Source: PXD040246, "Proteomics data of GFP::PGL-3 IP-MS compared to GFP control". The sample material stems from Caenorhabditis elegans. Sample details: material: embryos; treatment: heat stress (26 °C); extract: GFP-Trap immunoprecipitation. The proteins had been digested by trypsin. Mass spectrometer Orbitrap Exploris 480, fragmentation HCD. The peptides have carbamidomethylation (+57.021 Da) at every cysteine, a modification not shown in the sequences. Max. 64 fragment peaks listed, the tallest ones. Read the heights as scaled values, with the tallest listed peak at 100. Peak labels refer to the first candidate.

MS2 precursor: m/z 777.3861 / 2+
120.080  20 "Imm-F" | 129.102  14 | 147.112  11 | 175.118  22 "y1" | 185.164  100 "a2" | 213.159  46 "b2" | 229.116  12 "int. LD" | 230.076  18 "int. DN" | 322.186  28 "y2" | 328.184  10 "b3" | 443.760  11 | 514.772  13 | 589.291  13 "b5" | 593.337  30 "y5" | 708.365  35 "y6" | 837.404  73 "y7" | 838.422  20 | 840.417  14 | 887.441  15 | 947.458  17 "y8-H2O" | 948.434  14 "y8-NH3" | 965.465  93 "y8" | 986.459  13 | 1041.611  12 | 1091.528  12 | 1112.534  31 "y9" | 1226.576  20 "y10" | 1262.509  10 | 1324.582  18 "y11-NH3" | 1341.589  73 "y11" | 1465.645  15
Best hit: VLDNFQEDSAIFR (firm)
Chemical formula: C69H104N18O23; Theoretical neutral mass: 1552.7522 Da; Precursor mass error: +3.5 ppm; Share of listed intensity explained: 81%; Protein: FBA_2 domain-containing protein (CELE_K12H6.7, Q9N5G8); Precursor neutral mass: 1552.758 Da; Order taken from the database: V1-L2, S9-I11